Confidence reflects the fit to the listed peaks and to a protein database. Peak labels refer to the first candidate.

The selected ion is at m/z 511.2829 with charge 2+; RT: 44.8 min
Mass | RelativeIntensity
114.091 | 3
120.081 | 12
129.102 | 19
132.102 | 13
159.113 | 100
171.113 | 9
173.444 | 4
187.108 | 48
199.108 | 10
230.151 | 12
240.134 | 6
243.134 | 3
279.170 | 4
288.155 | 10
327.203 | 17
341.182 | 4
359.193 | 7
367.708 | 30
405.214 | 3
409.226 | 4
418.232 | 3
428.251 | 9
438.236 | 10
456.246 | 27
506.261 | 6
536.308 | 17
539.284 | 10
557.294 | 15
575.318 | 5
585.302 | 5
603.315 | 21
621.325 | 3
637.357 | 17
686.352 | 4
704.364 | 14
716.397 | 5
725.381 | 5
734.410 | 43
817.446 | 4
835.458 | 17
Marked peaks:
m/z 132.102: y1
m/z 279.170: y2
m/z 536.308: y4
m/z 637.357: y5
m/z 734.410: y6
m/z 367.708: y6++
m/z 835.458: y7
m/z 418.232: y7++
m/z 187.108: b2
m/z 288.155: b3
m/z 114.091: y1-H2O
m/z 716.397: y6-H2O
m/z 359.193: y6-NH3++
m/z 817.446: y7-H2O
m/z 409.226: y7-H2O++
m/z 725.381: b7-H2O
m/z 159.113: a2
m/z 171.113: int(TP-CO)
m/z 199.108: int(TP)
m/z 230.151: int(TK)
m/z 327.203: int(PTK)
m/z 405.214: int(KEF)
m/z 428.251: int(TPTK)
m/z 456.246: int(PTKE)
m/z 506.261: int(TKEF)
m/z 603.315: int(PTKEF)
m/z 120.081: immonium F
First choice: SVTPTKEFL (0.99)
PTMs: none; Chemical formula: C47H76N10O15; Calculated mass: 1020.5492 Da; Intensity explained: 82%; Bonds covered: 6 of 8; Neutral mass: 1020.551 Da; Residues the ladder does not order: S1-V2, K6-E7

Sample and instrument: Origin (species): Homo sapiens. No protease was used to prepare these peptides. MS used: Orbitrap Fusion.